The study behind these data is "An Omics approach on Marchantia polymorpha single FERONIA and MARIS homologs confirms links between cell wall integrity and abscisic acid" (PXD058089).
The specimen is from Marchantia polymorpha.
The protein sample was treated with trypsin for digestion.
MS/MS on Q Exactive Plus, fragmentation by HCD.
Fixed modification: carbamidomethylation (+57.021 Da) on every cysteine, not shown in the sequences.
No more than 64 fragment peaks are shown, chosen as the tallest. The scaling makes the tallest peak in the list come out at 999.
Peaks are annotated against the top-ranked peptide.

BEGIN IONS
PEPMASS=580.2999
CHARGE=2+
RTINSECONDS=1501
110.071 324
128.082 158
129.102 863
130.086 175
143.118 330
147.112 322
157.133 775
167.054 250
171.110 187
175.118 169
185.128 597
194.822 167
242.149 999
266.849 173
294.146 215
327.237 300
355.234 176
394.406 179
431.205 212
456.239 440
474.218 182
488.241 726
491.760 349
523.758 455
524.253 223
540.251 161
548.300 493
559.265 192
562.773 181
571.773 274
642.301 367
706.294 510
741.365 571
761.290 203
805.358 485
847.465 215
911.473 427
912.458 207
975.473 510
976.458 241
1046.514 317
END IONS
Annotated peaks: {"147.11": "y1 +K", "294.15": "y2 +M[Oxidation]", "431.21": "y3 +H", "559.27": "y4 +Q", "706.29": "y5 +M[Oxidation]", "805.36": "y6 +V", "975.47": "y8 +GL", "488.24": "y8 2+", "1046.51": "y9 +A", "523.76": "y9 2+", "185.13": "b2 +IA", "242.15": "b3 +G", "355.23": "b4 +L", "129.10": "y1-H2O", "130.09": "y1-NH3", "642.30": "y5-CH4SO", "741.37": "y6-CH4SO", "911.47": "y8-CH4SO", "456.24": "y8-CH4SO 2+", "491.76": "y9-CH4SO 2+", "157.13": "a2", "327.24": "a4", "548.30": "precursor-CH4SO 2+", "110.07": "imm H"}
Possible sequences:
1. IAGLVM[Oxidation]QHM[Oxidation]K 0.99
Modifications: oxidation on M6 and oxidation on M9 | Elemental formula: C49H86N14O14S2 | Matched intensity: 76% | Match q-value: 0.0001 | Taxon: Marchantia polymorpha | Precursor neutral mass: 1158.585 Da | Order not shown by the fragments: none